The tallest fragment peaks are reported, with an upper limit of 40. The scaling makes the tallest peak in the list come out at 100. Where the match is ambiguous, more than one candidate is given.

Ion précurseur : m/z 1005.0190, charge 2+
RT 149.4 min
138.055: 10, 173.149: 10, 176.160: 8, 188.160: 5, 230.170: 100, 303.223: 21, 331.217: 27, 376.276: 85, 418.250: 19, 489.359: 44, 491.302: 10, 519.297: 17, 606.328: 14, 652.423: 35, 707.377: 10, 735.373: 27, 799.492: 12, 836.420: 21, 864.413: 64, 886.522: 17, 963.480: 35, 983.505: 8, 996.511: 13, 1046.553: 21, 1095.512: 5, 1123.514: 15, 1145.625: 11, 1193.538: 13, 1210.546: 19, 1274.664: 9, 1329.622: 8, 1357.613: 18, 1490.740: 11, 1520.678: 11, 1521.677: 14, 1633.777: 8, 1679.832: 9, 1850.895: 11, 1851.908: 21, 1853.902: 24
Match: (+229.16)-TSTSEEVC(+57.02)SFYLK(+229.16)
Estimated probability: 0.99
Alternative assignments: nothing close
Modified residues: a TMT 6/10/11-plex tag on the N-terminus, carbamidomethylation on C8 and a TMT 6/10/11-plex tag on K13 | Calculated mass: 2008.0229 Da | Explained intensity: 85% | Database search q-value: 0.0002 | Protein: Complement C5 (C5, P01031) | Location: 1368-1380 | Organism: Homo sapiens | Measured neutral mass: 2008.023 Da
Fragment annotation: y1 (376.28), y2 (489.36), y3 (652.42), y4 (799.49), y5 (886.52), y6 (1046.55), y7 (1145.63), y8 (1274.66), y10 (1490.74), b1 (331.22), b2 (418.25), b3 (519.30), b4 (606.33), b5 (735.37), b6 (864.41), b7 (963.48), b8 (1123.51), b9 (1210.55), b10 (1357.61), b11 (1520.68), a1 (303.22), a3 (491.30), a5 (707.38), a6 (836.42), a8 (1095.51), a10 (1329.62), precursor-NH3^2+ (996.51), intact tag (230.17), b11 iso1 (1521.68)

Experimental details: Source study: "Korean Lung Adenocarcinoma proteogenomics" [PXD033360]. The sample was obtained from Homo sapiens. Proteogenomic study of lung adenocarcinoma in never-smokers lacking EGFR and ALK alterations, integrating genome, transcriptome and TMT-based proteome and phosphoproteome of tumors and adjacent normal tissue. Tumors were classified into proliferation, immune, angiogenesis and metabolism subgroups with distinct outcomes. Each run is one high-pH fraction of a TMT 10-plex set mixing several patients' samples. Recorded for this sample: material: lung tissue; clinical group: never-smoker lung adenocarcinoma without EGFR or ALK alteration; extract: tryptic peptides, high-pH reversed-phase fraction, global proteome; fraction: 16. Cleaved with trypsin. Instrument: Q Exactive, HCD.